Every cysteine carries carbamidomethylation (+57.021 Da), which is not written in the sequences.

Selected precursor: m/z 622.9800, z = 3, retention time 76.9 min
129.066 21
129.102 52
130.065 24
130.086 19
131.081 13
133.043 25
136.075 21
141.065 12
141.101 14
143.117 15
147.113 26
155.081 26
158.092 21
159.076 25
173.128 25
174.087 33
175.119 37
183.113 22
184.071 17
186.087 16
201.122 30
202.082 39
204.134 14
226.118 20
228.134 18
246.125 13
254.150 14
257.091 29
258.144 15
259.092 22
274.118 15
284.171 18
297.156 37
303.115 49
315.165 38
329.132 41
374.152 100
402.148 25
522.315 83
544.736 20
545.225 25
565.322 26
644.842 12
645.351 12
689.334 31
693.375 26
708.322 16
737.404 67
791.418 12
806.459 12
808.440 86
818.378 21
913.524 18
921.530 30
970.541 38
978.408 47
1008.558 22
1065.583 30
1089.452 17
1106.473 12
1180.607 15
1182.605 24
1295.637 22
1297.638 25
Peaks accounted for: 808.440 [y7] | 522.315 [y4] | 737.404 [y6] | 202.082 [b2] | 315.165 [b3] | 175.119 [y1] | 297.156 [b3-H2O] | 174.087 [a2] | 689.334 [y13-NH3^2+] | 921.530 [y8] | 1065.583 [y10] | 1295.637 [y12] | 1008.558 [y9] | 158.092 [y1-NH3] | 184.071 [b2-H2O] | 1180.607 [y11] | 258.144 [int SAV] | 791.418 [y7-NH3]
What it could be: {"NSISAVDN(deam)GSLANTPHLR": "near certain, 99%"}
Precursor error: -2.7 ppm; Bonds covered: 11 of 17; Protein: Decorin (DCN, P07585); Residues: 255-272

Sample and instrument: Sample origin: Homo sapiens. Conditions of this sample: material: saphenous vein tissue; clinical group: normal saphenous vein; extract: 4 M guanidine hydrochloride extract. The peptide ions were fragmented by HCD.